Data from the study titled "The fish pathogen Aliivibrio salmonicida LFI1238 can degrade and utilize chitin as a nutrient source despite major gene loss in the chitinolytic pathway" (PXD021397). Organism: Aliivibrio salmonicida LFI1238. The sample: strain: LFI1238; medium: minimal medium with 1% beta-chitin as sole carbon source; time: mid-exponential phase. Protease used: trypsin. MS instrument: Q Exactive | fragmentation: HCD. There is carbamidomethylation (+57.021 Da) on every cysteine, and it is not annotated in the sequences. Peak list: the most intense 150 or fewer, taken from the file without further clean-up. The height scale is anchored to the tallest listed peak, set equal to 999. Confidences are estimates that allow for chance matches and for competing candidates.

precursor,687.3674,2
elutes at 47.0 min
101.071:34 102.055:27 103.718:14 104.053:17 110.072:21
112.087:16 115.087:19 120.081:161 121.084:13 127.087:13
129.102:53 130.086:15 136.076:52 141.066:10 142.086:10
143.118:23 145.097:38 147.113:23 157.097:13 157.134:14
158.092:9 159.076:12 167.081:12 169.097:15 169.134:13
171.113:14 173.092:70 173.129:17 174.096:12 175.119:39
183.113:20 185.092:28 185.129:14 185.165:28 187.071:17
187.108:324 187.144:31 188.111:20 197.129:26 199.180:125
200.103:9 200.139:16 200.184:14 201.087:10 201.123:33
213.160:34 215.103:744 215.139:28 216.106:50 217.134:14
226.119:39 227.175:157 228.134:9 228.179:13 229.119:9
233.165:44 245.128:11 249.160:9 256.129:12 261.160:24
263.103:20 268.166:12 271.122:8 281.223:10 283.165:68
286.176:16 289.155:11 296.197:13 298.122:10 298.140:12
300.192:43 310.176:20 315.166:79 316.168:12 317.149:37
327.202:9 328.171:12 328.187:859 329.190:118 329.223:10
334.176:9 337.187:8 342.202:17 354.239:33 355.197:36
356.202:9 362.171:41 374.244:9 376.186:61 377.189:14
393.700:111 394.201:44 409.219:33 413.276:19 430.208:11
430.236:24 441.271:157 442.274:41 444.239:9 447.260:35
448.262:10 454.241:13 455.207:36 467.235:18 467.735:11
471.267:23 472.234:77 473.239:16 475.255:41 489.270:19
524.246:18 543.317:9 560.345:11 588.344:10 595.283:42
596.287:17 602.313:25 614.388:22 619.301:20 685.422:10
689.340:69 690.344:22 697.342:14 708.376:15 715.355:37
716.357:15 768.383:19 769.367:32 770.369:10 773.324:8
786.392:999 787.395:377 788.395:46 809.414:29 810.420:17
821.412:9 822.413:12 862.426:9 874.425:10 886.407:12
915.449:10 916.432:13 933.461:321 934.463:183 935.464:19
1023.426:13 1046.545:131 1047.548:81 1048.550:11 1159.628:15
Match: DVILFPSMRPQA
Probability: 0.98
Runners-up: n/a
Chemical formula: C62H100N16O17S; Calculated mass: 1372.7173 Da; Organism: Aliivibrio salmonicida; Order not fixed by the main ion series: D1-V2, P10-A12
Peak labels: 315.166 y3 | 471.267 y4 | 602.313 y5 | 689.340 y6 | 786.392 y7 | 393.700 y7^2+ | 933.461 y8 | 467.235 y8^2+ | 1046.545 y9 | 1159.628 y10 | 215.103 b2 | 328.187 b3 | 441.271 b4 | 588.344 b5 | 200.103 y2-H2O | 201.087 y2-NH3 | 298.140 y3-NH3 | 454.241 y4-NH3 | 768.383 y7-H2O | 769.367 y7-NH3 | 915.449 y8-H2O | 916.432 y8-NH3 | 310.176 b3-H2O | 187.108 a2 | 300.192 a3 | 413.276 a4 | 560.345 a5 | 157.097 int(PS-CO) | 167.081 int(PS-H2O) | 185.092 int(PS) | 185.165 int(VI-CO) | 199.180 int(IL-CO) | 213.160 int(VI) | 217.134 int(FP-CO) | 226.119 int(PQ) | 227.175 int(IL) | 233.165 int(LF-CO) | 245.128 int(FP) | 261.160 int(LF) | 374.244 int(ILF) | 472.234 int(PSMR) | 697.342 int(PSMRPQ) | 101.071 Imm-Q | 104.053 Imm-M | 112.087 Imm-R-NH3 | 120.081 Imm-F | 121.084 Imm-F M+1 | 188.111 a2 M+1 | 200.184 int(IL-CO) M+1 | 216.106 b2 M+1 | 228.179 int(IL) M+1 | 316.168 y3 M+1 | 329.190 b3 M+1 | 394.201 y7^2+ M+1 | 442.274 b4 M+1 | 467.735 y8^2+ M+1 | 473.239 int(PSMR) M+1 | 690.344 y6 M+1 | 770.369 y7-NH3 M+1 | 787.395 y7 M+1 | 788.395 y7 M+2 | 934.463 y8 M+1 | 935.464 y8 M+2 | 1047.548 y9 M+1 | 1048.550 y9 M+2
Probable co-eluting peptide: ADESFKTDEIITLADFSR/3 at m/z 686.67, with 175.119 y1 | 187.071 b2 | 409.219 y3 | 524.246 y4 | 595.283 y5 | 809.414 y7 | 1023.426 b9